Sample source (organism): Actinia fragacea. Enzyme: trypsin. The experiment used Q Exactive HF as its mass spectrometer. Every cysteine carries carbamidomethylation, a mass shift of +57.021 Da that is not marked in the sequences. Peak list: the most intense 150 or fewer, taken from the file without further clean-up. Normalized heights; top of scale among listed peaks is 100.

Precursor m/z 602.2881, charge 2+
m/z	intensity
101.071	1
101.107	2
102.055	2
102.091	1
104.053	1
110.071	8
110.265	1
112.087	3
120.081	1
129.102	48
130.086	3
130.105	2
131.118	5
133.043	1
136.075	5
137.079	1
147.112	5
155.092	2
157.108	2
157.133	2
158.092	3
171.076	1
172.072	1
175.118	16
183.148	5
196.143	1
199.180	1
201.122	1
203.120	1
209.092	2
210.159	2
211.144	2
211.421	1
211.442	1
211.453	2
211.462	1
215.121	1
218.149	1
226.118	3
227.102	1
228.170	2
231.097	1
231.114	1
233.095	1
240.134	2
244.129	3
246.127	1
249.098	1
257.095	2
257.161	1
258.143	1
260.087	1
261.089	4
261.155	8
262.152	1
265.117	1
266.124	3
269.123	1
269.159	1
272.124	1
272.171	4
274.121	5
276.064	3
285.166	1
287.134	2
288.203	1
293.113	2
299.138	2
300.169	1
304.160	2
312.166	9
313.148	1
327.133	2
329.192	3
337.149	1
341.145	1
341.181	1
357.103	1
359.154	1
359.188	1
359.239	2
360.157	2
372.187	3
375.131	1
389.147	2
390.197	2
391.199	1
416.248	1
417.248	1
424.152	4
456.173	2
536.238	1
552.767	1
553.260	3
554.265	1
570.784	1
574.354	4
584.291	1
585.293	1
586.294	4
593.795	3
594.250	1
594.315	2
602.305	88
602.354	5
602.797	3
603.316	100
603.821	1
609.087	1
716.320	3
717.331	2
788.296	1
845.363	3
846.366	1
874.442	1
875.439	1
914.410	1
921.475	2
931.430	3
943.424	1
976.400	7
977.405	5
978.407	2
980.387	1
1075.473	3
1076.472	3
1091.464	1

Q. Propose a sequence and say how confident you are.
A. KVMEYYENK (prob. 99%)

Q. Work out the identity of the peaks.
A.
y1 +K	147.112
y2 +N	261.155
y3 +E	390.197
y4 +Y	553.260
y5 +Y	716.320
y6 +E	845.363
y7 +M	976.400
y8 +V	1075.473
b2 +KV	228.170
b7	943.424
y1-H2O	129.102
y1-NH3	130.086
y2-NH3	244.129
y3-H2O	372.187
y4-NH3	536.238
b2-H2O	210.159
b2-NH3	211.144
a1	101.107
internal-VME	360.157
internal-MEY	424.152
internal-EYY	456.173
E immonium	102.055
M immonium	104.053
Y immonium	136.075
y1-H2O isotope	130.105
Y immonium isotope	137.079
y4 isotope	554.265
y6 isotope	846.366
y7 isotope	977.405
y7 2nd isotope	978.407
y8 isotope	1076.472

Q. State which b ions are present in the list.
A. b2 and b7.

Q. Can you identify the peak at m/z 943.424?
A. Ion b7 is the peak at m/z 943.424: the first 7 residues (KVMEYYE), charge 1+.

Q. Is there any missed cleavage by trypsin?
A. 1 in total, after K1.

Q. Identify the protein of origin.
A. Universal stress protein A-like protein (LOC116304091, A0A6P8IRU8, Actinia tenebrosa), residues 77 to 85.